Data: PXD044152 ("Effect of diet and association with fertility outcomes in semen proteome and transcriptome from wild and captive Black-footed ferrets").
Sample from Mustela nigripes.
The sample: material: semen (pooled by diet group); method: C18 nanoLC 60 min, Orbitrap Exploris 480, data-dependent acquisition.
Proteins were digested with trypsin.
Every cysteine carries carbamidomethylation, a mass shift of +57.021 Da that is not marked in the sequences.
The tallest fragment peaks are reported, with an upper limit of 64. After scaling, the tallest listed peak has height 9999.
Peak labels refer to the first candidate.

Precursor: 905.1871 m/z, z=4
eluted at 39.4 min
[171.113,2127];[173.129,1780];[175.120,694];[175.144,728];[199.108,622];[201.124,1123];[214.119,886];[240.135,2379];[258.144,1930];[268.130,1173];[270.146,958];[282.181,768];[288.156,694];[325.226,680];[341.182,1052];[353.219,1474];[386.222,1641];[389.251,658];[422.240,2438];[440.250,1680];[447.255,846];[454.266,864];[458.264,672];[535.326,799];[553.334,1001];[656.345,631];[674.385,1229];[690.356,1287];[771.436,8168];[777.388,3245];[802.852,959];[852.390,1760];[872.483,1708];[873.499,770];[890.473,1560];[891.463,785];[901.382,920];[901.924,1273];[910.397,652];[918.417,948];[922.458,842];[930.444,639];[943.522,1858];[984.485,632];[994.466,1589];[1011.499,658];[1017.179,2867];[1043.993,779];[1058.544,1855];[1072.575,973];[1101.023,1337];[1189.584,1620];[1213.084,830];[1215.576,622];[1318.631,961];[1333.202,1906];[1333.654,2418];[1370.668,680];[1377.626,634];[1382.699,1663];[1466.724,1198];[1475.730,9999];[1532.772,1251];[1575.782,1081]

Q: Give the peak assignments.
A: 175.120 is y1; 270.146 is internal-ATP; 386.222 is y7²⁺; 389.251 is y3; 674.385 is y6; 771.436 is y7; 802.852 is b13²⁺; 852.390 is b14²⁺; 872.483 is y8; 901.924 is b15²⁺; 930.444 is b16²⁺; 943.522 is y9; 994.466 is b17²⁺; 1043.993 is b18²⁺; 1058.544 is y10; 1101.023 is b19²⁺; 1189.584 is y11; 1318.631 is y12

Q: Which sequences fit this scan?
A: KNHEEEMKEFSSQVVGQVNVEMDATPGIDLTR (almost certain)

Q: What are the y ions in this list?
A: y1, y3, y6, y7, y8, y9, y10, y11 and y12.

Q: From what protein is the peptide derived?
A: Keratin, type I cytoskeletal 13 (M3YHS0, Mustela putorius), residues 241 to 272; it is shared, with other genes numbering 2.

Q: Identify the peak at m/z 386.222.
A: m/z 386.222 is assigned as y7²⁺, that is, the last 7 residues (PGIDLTR), charge 2+.